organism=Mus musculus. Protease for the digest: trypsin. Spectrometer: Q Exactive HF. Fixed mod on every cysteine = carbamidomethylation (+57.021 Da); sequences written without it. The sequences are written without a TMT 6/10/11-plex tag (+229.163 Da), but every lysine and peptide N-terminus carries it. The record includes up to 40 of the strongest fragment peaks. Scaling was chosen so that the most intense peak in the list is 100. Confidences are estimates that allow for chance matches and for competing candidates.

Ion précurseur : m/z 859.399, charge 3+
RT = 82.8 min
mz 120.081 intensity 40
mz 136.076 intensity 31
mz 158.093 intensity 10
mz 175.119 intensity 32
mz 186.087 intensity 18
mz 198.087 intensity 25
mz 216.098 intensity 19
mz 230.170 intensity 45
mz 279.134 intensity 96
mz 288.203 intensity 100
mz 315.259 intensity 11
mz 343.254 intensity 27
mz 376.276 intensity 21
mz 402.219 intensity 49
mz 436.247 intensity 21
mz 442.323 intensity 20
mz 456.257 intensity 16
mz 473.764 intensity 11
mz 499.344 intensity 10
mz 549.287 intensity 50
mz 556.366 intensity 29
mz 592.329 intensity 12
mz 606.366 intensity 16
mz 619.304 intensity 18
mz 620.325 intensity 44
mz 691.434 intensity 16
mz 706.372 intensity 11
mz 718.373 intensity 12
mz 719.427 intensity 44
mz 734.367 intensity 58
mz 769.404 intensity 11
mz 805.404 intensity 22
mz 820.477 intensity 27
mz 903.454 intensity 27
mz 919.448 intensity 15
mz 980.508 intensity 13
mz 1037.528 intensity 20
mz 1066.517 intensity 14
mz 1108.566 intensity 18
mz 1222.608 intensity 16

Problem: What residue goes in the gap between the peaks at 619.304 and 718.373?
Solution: The peaks are 99.069 apart, matching valine (V) with residue mass 99.068.

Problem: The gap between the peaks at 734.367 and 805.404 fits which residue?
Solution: The separation is 71.037, consistent with alanine (A) at residue mass 71.037.

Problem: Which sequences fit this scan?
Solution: GDFANANNFDNTYGQVSEDLR
Confidence: high, 99%
Close rivals: none found

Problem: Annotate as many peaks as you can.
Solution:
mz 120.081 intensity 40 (immonium F)
mz 136.076 intensity 31 (immonium Y)
mz 158.093 intensity 10 (y1-NH3)
mz 175.119 intensity 32 (y1)
mz 186.087 intensity 18 (internal AN)
mz 198.087 intensity 25 (internal NT-H2O)
mz 216.098 intensity 19 (internal NT)
mz 230.170 intensity 45 (tag ion)
mz 279.134 intensity 96 (?)
mz 288.203 intensity 100 (y2)
mz 315.259 intensity 11 (?)
mz 343.254 intensity 27 (?)
mz 376.276 intensity 21 (?)
mz 402.219 intensity 49 (b2)
mz 436.247 intensity 21 (?)
mz 442.323 intensity 20 (?)
mz 456.257 intensity 16 (?)
mz 473.764 intensity 11 (?)
mz 499.344 intensity 10 (?)
mz 549.287 intensity 50 (b3)
mz 556.366 intensity 29 (?)
mz 592.329 intensity 12 (a4)
mz 606.366 intensity 16 (?)
mz 619.304 intensity 18 (y5)
mz 620.325 intensity 44 (b4)
mz 691.434 intensity 16 (?)
mz 706.372 intensity 11 (a5)
mz 718.373 intensity 12 (y6)
mz 719.427 intensity 44 (?)
mz 734.367 intensity 58 (b5)
mz 769.404 intensity 11 (?)
mz 805.404 intensity 22 (b6)
mz 820.477 intensity 27 (?)
mz 903.454 intensity 27 (y8)
mz 919.448 intensity 15 (b7)
mz 980.508 intensity 13 (?)
mz 1037.528 intensity 20 (?)
mz 1066.517 intensity 14 (y9)
mz 1108.566 intensity 18 (?)
mz 1222.608 intensity 16 (?)

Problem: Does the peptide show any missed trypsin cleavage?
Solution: Missed sites: 0.

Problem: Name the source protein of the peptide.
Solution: Fibrinogen alpha chain (Fga, E9PV24), residues 116 to 136.

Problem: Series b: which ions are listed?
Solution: b2, b3, b4, b5, b6 and b7.